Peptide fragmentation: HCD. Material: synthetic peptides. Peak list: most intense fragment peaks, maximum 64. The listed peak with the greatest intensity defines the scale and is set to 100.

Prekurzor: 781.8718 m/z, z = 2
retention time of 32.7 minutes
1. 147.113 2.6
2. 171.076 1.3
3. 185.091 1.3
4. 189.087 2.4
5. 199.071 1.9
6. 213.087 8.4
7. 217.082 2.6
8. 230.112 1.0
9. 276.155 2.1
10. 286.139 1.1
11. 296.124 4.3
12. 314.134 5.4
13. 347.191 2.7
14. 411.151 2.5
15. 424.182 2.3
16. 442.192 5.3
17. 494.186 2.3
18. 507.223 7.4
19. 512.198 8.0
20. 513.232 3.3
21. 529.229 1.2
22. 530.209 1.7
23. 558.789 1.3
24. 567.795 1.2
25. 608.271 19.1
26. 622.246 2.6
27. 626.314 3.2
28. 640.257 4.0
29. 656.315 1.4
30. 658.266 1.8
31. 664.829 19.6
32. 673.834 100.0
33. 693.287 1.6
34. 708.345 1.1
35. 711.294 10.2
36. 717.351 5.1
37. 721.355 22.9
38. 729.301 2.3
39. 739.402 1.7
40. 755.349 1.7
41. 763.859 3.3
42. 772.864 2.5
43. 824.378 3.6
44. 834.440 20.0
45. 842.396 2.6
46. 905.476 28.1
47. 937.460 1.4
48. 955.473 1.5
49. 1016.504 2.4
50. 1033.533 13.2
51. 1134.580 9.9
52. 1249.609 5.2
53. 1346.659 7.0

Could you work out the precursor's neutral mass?
Neutral mass: 1561.729 Da; formula: (m/z − 1.00728) × 2.

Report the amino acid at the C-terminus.
Lysine, K.

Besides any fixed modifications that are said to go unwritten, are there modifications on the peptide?
Yes, record carbamidomethylation on C11.

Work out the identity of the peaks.
673.834 [y12^2+], 905.476 [y8], 721.355 [y6], 834.440 [y7], 664.829 [y12-H2O^2+], 608.271 [y5], 1033.533 [y9], 711.294 [b7-H2O], 1134.580 [y10], 213.087 [int. PD], 512.198 [b5-H2O], 507.223 [y4], 1346.659 [y12], 314.134 [b3], 442.192 [int. PDTQ], 1249.609 [y11], 717.351 [y13^2+], 296.124 [b3-H2O], 640.257 [b6-H2O], 824.378 [b8-H2O], 513.232 [int. PDTQA], 626.314 [int. PDTQAL], 347.191 [y3], 217.082 [b2], 147.113 [y1], 842.396 [b8], 411.151 [b4-H2O], 772.864 [prec-H2O^2+], 1016.504 [y9-NH3], 189.087 [a2], 729.301 [b7], 276.155 [y2], 199.071 [b2-H2O], 658.266 [b6], 530.209 [b5], 955.473 [b9], 937.460 [b9-H2O], 185.091 [int. SP], 558.789 [y10-H2O^2+], 567.795 [y10^2+], 286.139 [a3], 708.345 [y13-H2O^2+], 230.112 [int. TQ]

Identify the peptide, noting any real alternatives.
{"ESPDTQALLTC(cam)AEK": "99%"}